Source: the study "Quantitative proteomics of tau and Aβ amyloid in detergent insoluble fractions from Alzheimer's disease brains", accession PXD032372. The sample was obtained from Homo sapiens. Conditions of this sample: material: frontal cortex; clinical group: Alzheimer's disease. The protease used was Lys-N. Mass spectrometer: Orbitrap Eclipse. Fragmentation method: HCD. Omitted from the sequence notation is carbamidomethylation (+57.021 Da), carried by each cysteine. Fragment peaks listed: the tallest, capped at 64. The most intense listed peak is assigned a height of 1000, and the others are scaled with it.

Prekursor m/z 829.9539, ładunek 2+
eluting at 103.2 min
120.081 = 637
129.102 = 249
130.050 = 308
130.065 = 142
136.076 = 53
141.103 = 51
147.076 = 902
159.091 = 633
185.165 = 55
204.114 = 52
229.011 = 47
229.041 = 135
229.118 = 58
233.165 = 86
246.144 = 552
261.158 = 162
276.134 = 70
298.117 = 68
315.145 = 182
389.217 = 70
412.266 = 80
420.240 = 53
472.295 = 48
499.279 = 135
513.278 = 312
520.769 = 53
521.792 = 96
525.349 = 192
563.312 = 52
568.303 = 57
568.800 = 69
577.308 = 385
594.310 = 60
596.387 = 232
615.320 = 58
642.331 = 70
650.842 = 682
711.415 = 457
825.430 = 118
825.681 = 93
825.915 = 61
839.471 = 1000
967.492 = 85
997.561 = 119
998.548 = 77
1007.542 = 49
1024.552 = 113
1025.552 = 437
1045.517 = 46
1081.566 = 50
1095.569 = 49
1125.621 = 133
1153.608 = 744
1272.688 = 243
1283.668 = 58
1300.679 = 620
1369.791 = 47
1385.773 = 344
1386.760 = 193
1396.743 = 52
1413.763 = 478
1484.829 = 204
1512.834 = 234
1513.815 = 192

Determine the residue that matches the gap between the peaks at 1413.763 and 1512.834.
The gap is 99.071, which matches valine (V), residue mass 99.068.

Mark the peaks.
ion	m/z
y1+ +Q	147.076
y2+ +V	246.144
b4+	412.266
b5+ +L	525.349
b6+ +A	596.387
b7+ +D	711.415
b8+ +Q	839.471
b8++	420.240
b9+ +W	1025.552
b9++	513.278
b10+ +Q	1153.608
b10++	577.308
b11+ +F	1300.679
b11++	650.842
b12+ +L	1413.763
b13+ +V	1512.834
y1-NH3+	130.050
y2-NH3+	229.118
y8-H2O+	1045.517
b9-H2O+	1007.542
b10-H2O++	568.303
b10-NH3++	568.800
b11-NH3++	642.331
b12-NH3+	1396.743
a9+	997.561
a10+	1125.621
a11+	1272.688
a12+	1385.773
a13+	1484.829
int. FL-CO	233.165
int. FL	261.158
int. QF	276.134
int. QW	315.145
int. QFL	389.217
imm. F	120.081
imm. W	159.091

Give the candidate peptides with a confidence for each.
RLAALADQWQFLVQ
Probability correct: 0.99

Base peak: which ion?
The peak at m/z 839.471 is assigned to b8+, which represents the first 8 residues (RLAALADQ), charge 1+.